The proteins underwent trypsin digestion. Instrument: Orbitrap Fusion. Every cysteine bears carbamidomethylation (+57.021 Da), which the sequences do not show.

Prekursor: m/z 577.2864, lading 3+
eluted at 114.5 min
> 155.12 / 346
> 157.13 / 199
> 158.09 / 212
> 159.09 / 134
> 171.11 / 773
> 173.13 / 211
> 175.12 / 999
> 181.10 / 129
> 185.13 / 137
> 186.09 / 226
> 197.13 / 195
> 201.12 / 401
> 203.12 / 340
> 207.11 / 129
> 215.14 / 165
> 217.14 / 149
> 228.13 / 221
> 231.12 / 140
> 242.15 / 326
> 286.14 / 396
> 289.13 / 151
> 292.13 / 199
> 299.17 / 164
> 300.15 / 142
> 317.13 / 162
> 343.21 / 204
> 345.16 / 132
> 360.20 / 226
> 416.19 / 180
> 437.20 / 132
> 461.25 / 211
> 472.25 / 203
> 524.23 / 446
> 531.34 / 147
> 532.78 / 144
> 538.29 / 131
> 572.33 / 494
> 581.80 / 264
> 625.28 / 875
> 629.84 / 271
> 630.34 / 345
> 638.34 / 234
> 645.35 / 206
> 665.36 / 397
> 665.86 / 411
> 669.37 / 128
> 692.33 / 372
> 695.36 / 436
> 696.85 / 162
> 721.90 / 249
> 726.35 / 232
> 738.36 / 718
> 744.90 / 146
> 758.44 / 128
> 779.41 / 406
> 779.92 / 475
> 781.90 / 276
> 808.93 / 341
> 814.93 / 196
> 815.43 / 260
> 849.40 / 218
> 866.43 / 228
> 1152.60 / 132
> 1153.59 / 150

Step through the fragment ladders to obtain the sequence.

The precursor appears at m/z 577.2864 with charge 3+; its neutral mass is 1728.837 Da.

y ladder, read from the C-terminal end, beginning with water plus a proton (19.018):
y1 175.12: +156.10 = R
y3 437.20: +262.08 = a gap (could be D + F, or D + M(+15.99), or M + M, in either order)
y4 524.23: +87.03 = S
y5 625.28: +101.05 = T
y6 738.36: +113.08 = L/I
y7 866.43: +128.07 = Q
From the end of the y ladder to the whole peptide (MH+): 863.41 = a gap of unknown composition

b-ion series, N-terminus onward, starting at 1.007 (a proton):
b2 231.12: +230.11 = a gap (could be M + V, in either order)
b3 345.16: +114.04 = N
b4 416.19: +71.03 = A

Joining the ladders at b 416.19 and y 866.43: 448.23 = a gap of unknown composition

So far the sequence reads [230.11 Da]NA[448.23 Da]QLTS[262.08 Da]R, with masses in place of the unread parts. Read L as L or I.

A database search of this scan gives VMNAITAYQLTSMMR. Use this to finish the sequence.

The gap of 230.11 is VM, calculated 230.109.
The gap of 448.23 is ITAY, calculated 448.232.
The gap of 262.08 is MM, calculated 262.081.
The peptide's calculated mass is 1728.836 Da.

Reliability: 99%
Fragment matches: 175.12 y_1; 437.20 y_3; 524.23 y_4; 625.28 y_5; 738.36 y_6; 866.43 y_7; 231.12 b_2; 345.16 b_3; 416.19 b_4; 158.09 y_1-17; 289.13 y_2-17; 849.40 y_7-17; 203.12 a_2; 299.17 internal NAI; 317.13 internal MNA